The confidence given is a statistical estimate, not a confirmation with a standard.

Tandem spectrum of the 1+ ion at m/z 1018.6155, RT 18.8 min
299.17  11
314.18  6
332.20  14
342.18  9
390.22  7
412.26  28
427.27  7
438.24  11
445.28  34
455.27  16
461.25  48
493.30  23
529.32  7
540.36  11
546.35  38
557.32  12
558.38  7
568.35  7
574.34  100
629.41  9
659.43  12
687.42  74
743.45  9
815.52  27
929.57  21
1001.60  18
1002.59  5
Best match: FKNAIIKNA (near certain, 99%)
Modifications: none | Molecular formula: C47H79N13O12 | Calculated monoisotopic mass: 1017.5971 Da | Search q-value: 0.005 | Precursor neutral mass: 1017.608 Da | Order taken from the database: F1-K2
Identified fragments: 332.20 is y3 +KNA | 445.28 is y4 +I | 558.38 is y5 +I | 629.41 is y6 +A | 743.45 is y7 +N | 390.22 is b3 +FKN | 461.25 is b4 +A | 574.34 is b5 +I | 687.42 is b6 +I | 815.52 is b7 +K | 929.57 is b8 +N | 314.18 is y3-H2O | 427.27 is y4-H2O | 557.32 is b5-NH3 | 546.35 is a5 | 659.43 is a6 | 1001.60 is precursor-NH3 | 299.17 is NAI internal | 412.26 is NAII internal | 1002.59 is precursor-NH3 isotope

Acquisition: Sampled organism(s): Camelus dromedarius. Recorded for this sample: run type: fraction series; material: supraoptic nucleus; setting: summer; extract: aqueous 2,5-dihydroxybenzoic acid extract, C18 HPLC fraction. Measurement was carried out with no protease digestion. Note that the instrument was impact HD.